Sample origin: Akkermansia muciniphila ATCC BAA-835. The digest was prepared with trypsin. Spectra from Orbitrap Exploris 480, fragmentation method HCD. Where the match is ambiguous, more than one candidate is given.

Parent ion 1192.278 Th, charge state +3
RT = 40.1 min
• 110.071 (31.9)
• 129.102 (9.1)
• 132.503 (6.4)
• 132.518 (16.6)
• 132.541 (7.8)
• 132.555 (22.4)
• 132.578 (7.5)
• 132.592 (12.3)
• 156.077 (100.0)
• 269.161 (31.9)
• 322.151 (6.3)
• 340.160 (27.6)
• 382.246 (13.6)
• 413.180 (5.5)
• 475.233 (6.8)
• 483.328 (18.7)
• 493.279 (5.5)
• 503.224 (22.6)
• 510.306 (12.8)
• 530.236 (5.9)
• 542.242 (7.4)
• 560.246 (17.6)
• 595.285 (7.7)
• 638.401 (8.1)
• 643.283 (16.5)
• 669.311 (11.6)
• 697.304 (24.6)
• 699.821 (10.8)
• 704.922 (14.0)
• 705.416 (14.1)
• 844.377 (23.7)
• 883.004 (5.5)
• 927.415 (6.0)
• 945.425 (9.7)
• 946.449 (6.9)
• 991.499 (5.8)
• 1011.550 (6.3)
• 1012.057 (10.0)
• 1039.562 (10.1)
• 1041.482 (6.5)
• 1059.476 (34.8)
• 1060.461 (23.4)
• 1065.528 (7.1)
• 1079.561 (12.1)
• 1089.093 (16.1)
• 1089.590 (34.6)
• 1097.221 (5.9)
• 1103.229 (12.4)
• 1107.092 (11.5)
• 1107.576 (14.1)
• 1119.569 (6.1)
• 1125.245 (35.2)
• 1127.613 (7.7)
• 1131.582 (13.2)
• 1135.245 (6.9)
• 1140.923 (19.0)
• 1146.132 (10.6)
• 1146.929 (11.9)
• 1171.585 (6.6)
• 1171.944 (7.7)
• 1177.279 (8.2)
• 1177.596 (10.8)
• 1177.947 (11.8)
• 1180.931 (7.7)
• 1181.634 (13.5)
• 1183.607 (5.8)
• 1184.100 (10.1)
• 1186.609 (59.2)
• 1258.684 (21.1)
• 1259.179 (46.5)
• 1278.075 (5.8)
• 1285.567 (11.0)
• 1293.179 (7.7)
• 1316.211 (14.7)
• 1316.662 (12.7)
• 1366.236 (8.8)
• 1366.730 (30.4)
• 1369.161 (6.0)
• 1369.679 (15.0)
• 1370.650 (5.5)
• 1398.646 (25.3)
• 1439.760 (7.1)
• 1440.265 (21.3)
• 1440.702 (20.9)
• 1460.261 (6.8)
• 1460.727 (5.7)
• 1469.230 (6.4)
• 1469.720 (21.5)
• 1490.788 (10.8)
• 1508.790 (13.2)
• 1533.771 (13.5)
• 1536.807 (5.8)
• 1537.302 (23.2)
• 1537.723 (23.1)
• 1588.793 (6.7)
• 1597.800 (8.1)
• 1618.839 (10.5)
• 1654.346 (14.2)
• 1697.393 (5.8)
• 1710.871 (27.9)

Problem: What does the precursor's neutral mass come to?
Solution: Take the m/z, subtract 1.00728, multiply what remains by 3, and you get 3573.812 Da.

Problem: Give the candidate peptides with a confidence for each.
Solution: TTHYGHFTNPELPWEQLDETRLASLKQLLH - secure

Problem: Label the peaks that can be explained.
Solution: y1 +H 156.077, y2 +L 269.161, y3 +L 382.246, y4 +Q 510.306, y5 +K 638.401, y12++ 704.922, y15++ +QLD 883.004, y18++ +PWE 1089.093, y21++ +PEL 1258.684, y23++ +TN 1366.236, y24++ +F 1439.760, y26++ +GH 1536.807, b3 +TTH 340.160, b4 +Y 503.224, b5 +G 560.246, b6 +H 697.304, b7 +F 844.377, b8 +T 945.425, b9 +N 1059.476, b9++ 530.236, b11 +PE 1285.567, b11++ 643.283, b12 +L 1398.646, b12++ 699.821, b23++ 1369.161, b25++ +SL 1469.230, y4-NH3 493.279, b3-H2O 322.151, b5-H2O 542.242, b8-H2O 927.415, b25-NH3++ 1460.727, b27-NH3++ 1588.793, a4 475.233, a6 669.311, a12 1370.650, prec-NH3+++ 1186.609, internal PWE 413.180, internal LKQL 483.328, immonium H 110.071, y18++ isotope 1089.590, y21++ isotope 1259.179, y24++ isotope 1440.265, b25++ isotope 1469.720